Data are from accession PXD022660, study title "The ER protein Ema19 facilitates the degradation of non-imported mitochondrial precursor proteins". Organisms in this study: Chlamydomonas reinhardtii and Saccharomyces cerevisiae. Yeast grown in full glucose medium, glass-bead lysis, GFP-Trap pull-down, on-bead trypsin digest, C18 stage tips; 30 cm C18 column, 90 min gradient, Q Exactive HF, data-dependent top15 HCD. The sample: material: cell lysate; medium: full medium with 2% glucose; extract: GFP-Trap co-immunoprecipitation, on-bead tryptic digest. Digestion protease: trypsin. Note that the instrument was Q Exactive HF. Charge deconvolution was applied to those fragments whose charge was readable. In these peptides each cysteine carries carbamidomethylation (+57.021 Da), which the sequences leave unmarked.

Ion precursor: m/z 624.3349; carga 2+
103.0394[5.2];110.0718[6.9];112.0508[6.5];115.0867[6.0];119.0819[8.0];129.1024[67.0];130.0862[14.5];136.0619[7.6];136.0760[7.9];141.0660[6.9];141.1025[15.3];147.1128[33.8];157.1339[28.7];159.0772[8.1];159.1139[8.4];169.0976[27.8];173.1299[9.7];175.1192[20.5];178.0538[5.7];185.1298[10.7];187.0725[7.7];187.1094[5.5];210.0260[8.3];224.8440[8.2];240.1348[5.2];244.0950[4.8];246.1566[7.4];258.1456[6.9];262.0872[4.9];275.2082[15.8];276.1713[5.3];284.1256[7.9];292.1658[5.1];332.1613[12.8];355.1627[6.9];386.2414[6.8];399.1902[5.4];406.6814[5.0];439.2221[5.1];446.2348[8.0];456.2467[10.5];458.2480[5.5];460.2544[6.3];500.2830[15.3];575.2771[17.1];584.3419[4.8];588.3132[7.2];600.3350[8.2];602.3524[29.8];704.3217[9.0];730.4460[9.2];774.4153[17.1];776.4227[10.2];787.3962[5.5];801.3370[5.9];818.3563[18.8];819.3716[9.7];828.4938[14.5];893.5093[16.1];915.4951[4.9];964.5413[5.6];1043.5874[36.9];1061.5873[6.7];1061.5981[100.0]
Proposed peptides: unidentified
Observed mass: 1246.655 Da